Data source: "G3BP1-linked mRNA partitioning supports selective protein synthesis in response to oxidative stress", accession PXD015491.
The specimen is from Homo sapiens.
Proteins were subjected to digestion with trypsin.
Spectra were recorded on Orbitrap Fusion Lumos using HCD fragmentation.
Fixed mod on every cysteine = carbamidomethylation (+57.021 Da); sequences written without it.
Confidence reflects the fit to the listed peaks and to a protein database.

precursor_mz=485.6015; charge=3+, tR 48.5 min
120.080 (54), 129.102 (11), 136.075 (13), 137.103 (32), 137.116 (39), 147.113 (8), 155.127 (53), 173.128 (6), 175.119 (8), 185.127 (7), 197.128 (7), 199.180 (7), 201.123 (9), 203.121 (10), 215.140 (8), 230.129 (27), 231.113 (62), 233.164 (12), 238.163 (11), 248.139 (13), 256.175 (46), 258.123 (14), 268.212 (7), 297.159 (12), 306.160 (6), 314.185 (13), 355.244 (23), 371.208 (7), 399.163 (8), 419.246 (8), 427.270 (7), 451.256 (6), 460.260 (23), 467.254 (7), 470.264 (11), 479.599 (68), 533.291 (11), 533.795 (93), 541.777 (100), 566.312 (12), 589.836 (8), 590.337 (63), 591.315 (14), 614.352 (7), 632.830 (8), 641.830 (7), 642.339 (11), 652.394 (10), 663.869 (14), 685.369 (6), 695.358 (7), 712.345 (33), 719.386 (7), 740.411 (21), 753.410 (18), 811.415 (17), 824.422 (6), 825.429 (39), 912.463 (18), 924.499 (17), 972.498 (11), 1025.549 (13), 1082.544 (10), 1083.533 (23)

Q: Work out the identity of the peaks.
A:
mz,ion
120.080,immonium F
137.116,y1-H2O
155.127,y1
173.128,int VT-CO
201.123,int VT
238.163,y2-H2O
248.139,a2
256.175,y2
258.123,b2-H2O
314.185,int FR[Label:13C(6)15N(4)]
355.244,y3
371.208,b3-H2O
427.270,int LFR[Label:13C(6)15N(4)]
451.256,y7-H2O++
460.260,y7++
470.264,y4
479.599,p-H2O+++
533.795,y8++
541.777,b8-H2O++
590.337,y9++
591.315,b9-H2O++
641.830,b10-H2O++
642.339,b10-NH3++
663.869,y10++
685.369,b5-NH3
753.410,y6
1082.544,b8-H2O
1083.533,b8-NH3

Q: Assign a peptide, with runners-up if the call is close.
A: QFLFR[Label:13C(6)15N(4)]PWDVTK[Label:13C(6)15N(2)] - firm